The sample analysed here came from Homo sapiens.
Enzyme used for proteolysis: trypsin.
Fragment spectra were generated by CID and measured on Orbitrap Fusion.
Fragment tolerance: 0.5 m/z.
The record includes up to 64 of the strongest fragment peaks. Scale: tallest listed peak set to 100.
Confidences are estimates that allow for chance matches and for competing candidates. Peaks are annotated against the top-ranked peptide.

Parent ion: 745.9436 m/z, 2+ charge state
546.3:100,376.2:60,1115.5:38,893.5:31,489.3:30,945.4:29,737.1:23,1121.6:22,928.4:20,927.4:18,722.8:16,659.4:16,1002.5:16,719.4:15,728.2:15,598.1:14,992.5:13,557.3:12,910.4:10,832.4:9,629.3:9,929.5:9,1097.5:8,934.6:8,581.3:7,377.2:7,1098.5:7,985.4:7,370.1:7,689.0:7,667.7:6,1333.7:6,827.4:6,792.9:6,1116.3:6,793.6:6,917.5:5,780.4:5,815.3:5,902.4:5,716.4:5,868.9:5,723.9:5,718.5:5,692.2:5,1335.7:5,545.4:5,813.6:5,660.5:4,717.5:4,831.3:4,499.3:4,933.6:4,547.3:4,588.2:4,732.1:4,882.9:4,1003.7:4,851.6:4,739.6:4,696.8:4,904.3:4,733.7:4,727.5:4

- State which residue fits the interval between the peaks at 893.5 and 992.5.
  Here the gap is 99.0, a match for valine (V) with its residue mass of 99.1.

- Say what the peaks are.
  370.1 is b(4) | 376.2 is y(1) | 377.2 is y(1) M+1 | 489.3 is y(2) | 499.3 is b(5) | 546.3 is y(3) | 547.3 is y(3) M+1 | 581.3 is b(6)-NH3 | 598.1 is b(6) | 659.4 is y(4) | 660.5 is y(4) M+1 | 689.0 is y(11)^2 | 728.2 is b(7)-NH3 | 737.1 is p-H2O^2 | 815.3 is b(8)-NH3 | 832.4 is b(8) | 893.5 is y(6) | 927.4 is b(9)-H2O | 928.4 is b(9)-NH3 | 929.5 is b(9)-NH3 M+1 | 945.4 is b(9) | 985.4 is b(10)-NH3 | 992.5 is y(7) | 1002.5 is b(10) | 1003.7 is b(10) M+1 | 1097.5 is b(11)-H2O | 1115.5 is b(11) | 1121.6 is y(8)

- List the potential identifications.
  NVGVEVFSLGIK(tmt), probability 99%

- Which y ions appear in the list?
  y1, y2, y3, y4, y6, y7, y8 and y11.

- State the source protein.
  Collagen alpha-1(XII) chain (COL12A1, Q99715), residues 266 to 277.

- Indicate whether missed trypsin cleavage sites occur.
  No.

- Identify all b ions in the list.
  b4, b5, b6, b8, b9, b10 and b11.